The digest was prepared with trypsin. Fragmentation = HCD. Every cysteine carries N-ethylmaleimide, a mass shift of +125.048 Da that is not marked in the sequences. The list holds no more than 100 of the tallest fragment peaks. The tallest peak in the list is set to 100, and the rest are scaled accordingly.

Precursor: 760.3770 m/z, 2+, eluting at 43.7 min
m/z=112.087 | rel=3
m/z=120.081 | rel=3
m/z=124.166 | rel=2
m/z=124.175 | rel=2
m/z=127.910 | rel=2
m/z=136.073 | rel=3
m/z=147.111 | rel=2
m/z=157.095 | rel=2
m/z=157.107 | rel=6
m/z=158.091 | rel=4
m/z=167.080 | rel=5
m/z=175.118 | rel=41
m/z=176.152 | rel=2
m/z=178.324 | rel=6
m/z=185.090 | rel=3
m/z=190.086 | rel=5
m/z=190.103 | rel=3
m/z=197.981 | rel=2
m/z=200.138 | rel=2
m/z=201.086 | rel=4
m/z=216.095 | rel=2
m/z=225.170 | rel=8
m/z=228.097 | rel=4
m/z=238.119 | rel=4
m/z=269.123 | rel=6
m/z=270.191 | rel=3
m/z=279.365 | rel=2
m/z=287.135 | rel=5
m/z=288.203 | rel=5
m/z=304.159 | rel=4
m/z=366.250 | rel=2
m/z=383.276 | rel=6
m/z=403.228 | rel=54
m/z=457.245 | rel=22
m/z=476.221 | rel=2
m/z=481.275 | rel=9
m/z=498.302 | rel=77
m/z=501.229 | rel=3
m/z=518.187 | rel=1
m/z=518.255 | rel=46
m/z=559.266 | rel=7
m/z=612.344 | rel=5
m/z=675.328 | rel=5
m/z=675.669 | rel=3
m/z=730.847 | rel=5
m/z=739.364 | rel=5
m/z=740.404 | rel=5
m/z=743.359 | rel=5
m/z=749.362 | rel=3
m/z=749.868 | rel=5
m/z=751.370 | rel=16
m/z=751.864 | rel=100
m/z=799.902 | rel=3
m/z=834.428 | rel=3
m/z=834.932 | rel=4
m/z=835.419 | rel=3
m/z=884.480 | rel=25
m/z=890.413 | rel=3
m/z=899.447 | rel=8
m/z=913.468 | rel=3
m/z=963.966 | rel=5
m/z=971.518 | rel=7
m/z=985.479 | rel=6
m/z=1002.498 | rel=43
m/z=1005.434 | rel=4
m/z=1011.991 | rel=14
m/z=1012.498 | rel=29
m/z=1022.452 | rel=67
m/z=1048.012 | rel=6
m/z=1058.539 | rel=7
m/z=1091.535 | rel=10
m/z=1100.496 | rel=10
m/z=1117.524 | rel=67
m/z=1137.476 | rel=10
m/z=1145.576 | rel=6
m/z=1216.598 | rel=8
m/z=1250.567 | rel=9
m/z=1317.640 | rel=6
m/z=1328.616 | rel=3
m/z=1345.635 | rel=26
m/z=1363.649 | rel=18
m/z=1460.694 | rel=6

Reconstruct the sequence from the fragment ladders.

Neutral mass 1518.739 Da (precursor m/z 760.3770, 2+).

From the C-terminus, the y series, with water plus one proton (19.018) as its origin:
y1 175.118: +156.100 = R
y2 304.159: +129.041 = E
y3 403.228: +99.069 = V
y4 518.255: +115.027 = D
y? 1022.452: +504.197 = an unread stretch
y? 1137.476: +115.024 = D
y? 1250.567: +113.091 = L/I
y? 1363.649: +113.082 = L/I
Mass difference, last y ion to MH+: 156.10 = R

b ions, from the N-terminus, starting at a proton (1.007):
b2 270.191: +269.184 = possibly L/I + R (order not shown)
b3 383.276: +113.085 = L/I
b4 498.302: +115.026 = D
b5 612.344: +114.042 = N
b6 740.404: +128.060 = Q
b8 1002.498: +262.094 = possibly D + F, or M + M (order not shown)
b9 1117.524: +115.026 = D
b10 1216.598: +99.074 = V
b11 1345.635: +129.037 = E
Interval from the last b ion to the full peptide (MH+ less H2O): 156.10 = R

The steps fix RLLDNQ[262.094 Da]DVER, where a mass stands for residues that they leave open. Any L could be I.

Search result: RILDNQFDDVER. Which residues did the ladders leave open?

262.094 = FD (calculated 262.095)
Calculated mass 1518.743 Da; observed 1518.739 Da.

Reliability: 0.99
Labelled peaks:
112.087	Imm-R-NH3
120.081	Imm-F
157.107	y1-H2O+
158.091	y1-NH3+
175.118	y1+
270.191	b2+
287.135	y2-NH3+
304.159	y2+
366.250	b3-NH3+
383.276	b3+
403.228	y3+
481.275	b4-NH3+
498.302	b4+
501.229	y4-NH3+
518.255	y4+
559.266	b9++
612.344	b5+
740.404	b6+
751.370	precursor-H2O++
751.864	precursor-NH3++
985.479	b8-NH3+
1002.498	b8+
1022.452	y8+
1100.496	b9-NH3+
1117.524	b9+
1137.476	y9+
1216.598	b10+
1250.567	y10+
1317.640	a11+
1328.616	b11-NH3+
1345.635	b11+
1363.649	y11+